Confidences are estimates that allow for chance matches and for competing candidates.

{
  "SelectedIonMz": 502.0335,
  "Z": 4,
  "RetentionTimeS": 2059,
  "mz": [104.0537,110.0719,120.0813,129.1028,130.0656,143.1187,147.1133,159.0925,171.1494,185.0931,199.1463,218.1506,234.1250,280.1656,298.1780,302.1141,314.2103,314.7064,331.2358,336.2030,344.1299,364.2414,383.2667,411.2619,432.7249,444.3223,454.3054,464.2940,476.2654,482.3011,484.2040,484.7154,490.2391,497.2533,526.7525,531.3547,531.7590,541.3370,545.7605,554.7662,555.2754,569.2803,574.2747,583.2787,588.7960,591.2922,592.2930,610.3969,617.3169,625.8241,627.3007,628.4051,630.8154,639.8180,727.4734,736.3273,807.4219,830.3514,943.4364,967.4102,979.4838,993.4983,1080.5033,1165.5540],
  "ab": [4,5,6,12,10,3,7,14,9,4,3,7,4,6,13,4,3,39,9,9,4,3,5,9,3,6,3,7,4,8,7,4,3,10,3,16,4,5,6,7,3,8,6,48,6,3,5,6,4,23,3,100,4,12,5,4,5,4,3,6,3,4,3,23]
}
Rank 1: VVHKPMDWDGIVPSLLAK
Match confidence: almost certain, 99%
Intensity explained: 76%; Bonds covered: 14 of 17; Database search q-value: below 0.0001; Protein match: Amino acid ABC transporter, periplasmic amino acid-binding protein (DVU_0386, Q72F29); Species: Nitratidesulfovibrio vulgaris; Residues whose order the peaks leave open: P5-D7
Annotation:
m/z 104.0537: Imm-M
m/z 110.0719: Imm-H
m/z 129.1028: y1-H2O
m/z 147.1133: y1
m/z 159.0925: Imm-W
m/z 171.1494: a2
m/z 185.0931: internal PS
m/z 199.1463: b2
m/z 218.1506: y2
m/z 280.1656: internal PSL-H2O
m/z 298.1780: internal PSL
m/z 302.1141: internal DW
m/z 314.2103: y3-NH3
m/z 314.7064: y6++
m/z 331.2358: y3
m/z 336.2030: b3
m/z 344.1299: internal PMD
m/z 364.2414: y7++
m/z 411.2619: internal PSLL
m/z 444.3223: y4
m/z 464.2940: b4
m/z 482.3011: internal PSLLA
m/z 497.2533: b8++
m/z 531.3547: y5
m/z 545.7605: b9-H2O++
m/z 554.7662: b9++
m/z 574.2747: b10-H2O++
m/z 583.2787: b10++
m/z 610.3969: y6-H2O
m/z 628.4051: y6
m/z 630.8154: b11-H2O++
m/z 639.8180: b11++
m/z 727.4734: y7
m/z 807.4219: b7
m/z 993.4983: b8
m/z 1165.5540: b10

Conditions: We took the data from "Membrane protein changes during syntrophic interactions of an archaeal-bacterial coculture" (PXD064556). Organisms in this study: Nitratidesulfovibrio vulgaris str. Hildenborough and Methanococcus maripaludis S2. The sample: material: whole cells; medium: CCMA medium, anaerobic, 37 °C; time: stationary phase. Proteolysis: trypsin. Peptides were fragmented with HCD and the spectra were recorded on Orbitrap Exploris 480.